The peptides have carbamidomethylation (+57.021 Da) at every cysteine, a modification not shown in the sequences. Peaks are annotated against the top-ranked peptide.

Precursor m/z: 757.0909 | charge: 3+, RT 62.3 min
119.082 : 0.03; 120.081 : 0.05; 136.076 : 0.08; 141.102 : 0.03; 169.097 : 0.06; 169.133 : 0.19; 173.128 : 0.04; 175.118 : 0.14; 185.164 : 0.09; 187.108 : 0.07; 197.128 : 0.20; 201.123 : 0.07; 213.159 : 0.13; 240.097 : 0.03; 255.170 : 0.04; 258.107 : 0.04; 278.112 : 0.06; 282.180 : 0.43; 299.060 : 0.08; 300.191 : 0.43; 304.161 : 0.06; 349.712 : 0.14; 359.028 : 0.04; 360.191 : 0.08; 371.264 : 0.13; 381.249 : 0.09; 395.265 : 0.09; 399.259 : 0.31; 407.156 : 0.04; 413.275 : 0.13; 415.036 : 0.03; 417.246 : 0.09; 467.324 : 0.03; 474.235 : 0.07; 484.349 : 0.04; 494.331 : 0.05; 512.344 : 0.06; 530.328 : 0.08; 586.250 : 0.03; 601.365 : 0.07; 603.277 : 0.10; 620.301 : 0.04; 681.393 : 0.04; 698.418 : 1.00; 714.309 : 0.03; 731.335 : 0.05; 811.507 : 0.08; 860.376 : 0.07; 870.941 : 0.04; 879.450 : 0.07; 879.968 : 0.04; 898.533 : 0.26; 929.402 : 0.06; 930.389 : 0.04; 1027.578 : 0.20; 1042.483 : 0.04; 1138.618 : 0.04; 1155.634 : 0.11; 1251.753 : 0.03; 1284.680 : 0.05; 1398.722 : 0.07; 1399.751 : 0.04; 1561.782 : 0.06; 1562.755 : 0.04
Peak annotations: y1 (175.118), y2 (304.161), y3 (417.246), y4 (530.328), y5 (601.365), y6 (698.418), y6^2 (349.712), y7 (811.507), y8 (898.533), y9 (1027.578), y10 (1155.634), y11 (1284.680), y12 (1398.722), y13 (1561.782), y15^2 (879.450), b2 (187.108), b3 (300.191), b4 (399.259), b5 (512.344), y6-NH3 (681.393), y10-NH3 (1138.618), y15-NH3^2 (870.941), b2-H2O (169.097), b3-H2O (282.180), b4-H2O (381.249), b5-H2O (494.331), a4 (371.264), a5 (484.349), internal-PV-CO (169.133), internal-SI-CO (173.128), internal-IV-CO (185.164), internal-PV (197.128), internal-SI (201.123), internal-IV (213.159), internal-EQ-H2O (240.097), internal-EQ (258.107), internal-YN (278.112), internal-PVY (360.191), internal-LPAL (395.265), internal-YNE (407.156), internal-SIVI (413.275), internal-PVYN (474.235), internal-PVYNE (603.277), internal-PVYNEQ (731.335), imm Y (136.076)
Ranking:
  VSIVIPVYNEQESLPALLER (high, 99%)
Mods: none
Elemental formula: C103H169N25O32
Theoretical neutral mass: 2268.2365 Da
Backbone bonds with an ion: 17 of 19
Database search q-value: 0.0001

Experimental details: Enzyme used for proteolysis: trypsin. Instrument = Q Exactive; fragmentation = HCD.